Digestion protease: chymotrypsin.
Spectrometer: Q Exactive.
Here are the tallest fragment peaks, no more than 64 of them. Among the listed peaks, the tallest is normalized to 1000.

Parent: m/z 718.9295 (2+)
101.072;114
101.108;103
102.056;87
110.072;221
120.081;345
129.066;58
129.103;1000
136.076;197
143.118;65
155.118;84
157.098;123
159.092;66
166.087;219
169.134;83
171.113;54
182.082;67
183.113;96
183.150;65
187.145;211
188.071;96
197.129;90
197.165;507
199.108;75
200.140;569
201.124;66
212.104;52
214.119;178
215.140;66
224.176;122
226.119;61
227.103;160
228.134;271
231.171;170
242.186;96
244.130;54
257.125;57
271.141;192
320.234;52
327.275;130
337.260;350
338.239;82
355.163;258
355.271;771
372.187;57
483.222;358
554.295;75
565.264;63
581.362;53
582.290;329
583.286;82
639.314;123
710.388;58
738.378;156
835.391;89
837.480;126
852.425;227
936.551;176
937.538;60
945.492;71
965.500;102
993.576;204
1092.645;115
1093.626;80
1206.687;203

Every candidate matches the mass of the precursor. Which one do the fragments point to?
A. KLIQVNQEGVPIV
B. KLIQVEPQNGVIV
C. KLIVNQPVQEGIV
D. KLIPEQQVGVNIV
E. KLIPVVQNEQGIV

Candidate D. Count of matched b and y ions: 4 for A, 5 for B, 4 for C, 9 for D and 4 for E.

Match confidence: near certain
Fragment ions: y2 (231.171); b2 (242.186); b3 (355.271); b5 (581.362); b7 (837.480); b8 (936.551); b9 (993.576); b10 (1092.645); b11 (1206.687); b2-H2O (224.176); b3-H2O (337.260); b3-NH3 (338.239); a1 (101.108); a3 (327.275); int. GVN (271.141); int. PEQ (355.163); int. PEQQ (483.222); int. PEQQV (582.290); int. PEQQVG (639.314); imm. Q (101.072); imm. E (102.056)